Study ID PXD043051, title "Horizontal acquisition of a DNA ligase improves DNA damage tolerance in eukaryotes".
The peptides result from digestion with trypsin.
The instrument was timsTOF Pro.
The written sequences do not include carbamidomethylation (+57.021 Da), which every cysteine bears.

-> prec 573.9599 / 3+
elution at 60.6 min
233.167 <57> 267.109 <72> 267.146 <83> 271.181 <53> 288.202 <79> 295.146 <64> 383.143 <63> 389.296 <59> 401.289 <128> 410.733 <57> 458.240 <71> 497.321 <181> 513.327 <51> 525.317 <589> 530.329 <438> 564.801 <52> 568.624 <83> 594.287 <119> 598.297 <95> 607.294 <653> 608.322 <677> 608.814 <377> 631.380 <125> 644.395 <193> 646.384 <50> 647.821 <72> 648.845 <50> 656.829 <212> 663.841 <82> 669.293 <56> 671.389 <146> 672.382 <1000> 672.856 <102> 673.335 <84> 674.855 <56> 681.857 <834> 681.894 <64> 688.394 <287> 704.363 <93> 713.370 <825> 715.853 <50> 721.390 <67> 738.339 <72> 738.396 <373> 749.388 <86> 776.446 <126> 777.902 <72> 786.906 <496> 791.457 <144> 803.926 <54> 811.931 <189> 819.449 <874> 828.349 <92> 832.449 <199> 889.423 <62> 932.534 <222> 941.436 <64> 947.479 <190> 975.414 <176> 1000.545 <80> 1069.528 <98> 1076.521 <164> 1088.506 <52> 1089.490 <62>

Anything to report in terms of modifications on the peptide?
No reportable modification.

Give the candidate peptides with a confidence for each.
FFIVHEDGSGTELLR (confidence 99%)

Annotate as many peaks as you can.
267.15: a2
271.18: y2-NH3
288.20: y2
295.15: b2
401.29: y3
530.33: y4
598.30: y11-H2O^2+
607.29: y11^2+
631.38: y5
647.82: y12-H2O^2+
656.83: y12^2+
688.39: y6
704.36: y13-H2O^2+
713.37: y13^2+
777.90: y14-H2O^2+
786.91: y14^2+
832.45: y8
947.48: y9
1076.52: y10
1089.49: b10
Probably mixed in: RPLSAFFLFSQDERPDIKK (4+), giving b5 525.32, b6 672.38, b7 819.45, b8 932.53, y8 1000.55